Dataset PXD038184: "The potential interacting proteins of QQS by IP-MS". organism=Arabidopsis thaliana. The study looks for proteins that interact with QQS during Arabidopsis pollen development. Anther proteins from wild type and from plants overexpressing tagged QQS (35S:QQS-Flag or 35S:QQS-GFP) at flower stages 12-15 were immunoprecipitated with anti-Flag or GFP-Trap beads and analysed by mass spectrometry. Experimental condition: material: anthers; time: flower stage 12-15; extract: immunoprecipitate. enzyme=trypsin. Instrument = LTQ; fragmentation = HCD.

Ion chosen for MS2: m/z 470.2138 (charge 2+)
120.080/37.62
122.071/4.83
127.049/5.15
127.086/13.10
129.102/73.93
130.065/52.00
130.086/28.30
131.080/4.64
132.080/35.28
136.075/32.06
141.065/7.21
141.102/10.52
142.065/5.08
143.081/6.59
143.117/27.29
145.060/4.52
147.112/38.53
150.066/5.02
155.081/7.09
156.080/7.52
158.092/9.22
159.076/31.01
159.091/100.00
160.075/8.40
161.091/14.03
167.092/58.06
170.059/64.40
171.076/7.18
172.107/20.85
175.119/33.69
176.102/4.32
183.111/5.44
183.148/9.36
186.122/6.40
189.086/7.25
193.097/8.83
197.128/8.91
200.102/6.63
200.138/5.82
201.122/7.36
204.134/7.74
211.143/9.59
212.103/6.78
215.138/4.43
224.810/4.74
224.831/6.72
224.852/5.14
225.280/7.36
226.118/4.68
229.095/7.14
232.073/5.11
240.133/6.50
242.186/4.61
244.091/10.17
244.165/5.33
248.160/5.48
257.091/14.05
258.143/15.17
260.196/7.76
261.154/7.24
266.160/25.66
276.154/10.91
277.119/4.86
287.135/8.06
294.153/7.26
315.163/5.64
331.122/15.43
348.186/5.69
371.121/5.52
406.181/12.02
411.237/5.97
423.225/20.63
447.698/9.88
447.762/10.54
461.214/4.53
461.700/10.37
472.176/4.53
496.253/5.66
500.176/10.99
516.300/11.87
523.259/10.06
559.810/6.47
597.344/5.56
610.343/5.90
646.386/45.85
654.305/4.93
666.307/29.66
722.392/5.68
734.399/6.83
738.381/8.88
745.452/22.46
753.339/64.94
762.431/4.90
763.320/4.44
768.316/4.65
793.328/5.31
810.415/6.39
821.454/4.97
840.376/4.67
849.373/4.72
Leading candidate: WSGE[Carbamidomethyl]FEK (confidence 75%); else none of these (confidence 25%)
Measured neutral mass: 938.413 Da
Explained peaks: 120.08 imm F; 129.10 y1-18; 130.09 y1-17; 147.11 y1; 159.09 imm W; 258.14 y2-18; 276.15 y2; 331.12 internal SGE[Carbamidomethyl]; 423.23 y3; 461.70 p-17^2+; 666.31 y5; 753.34 y6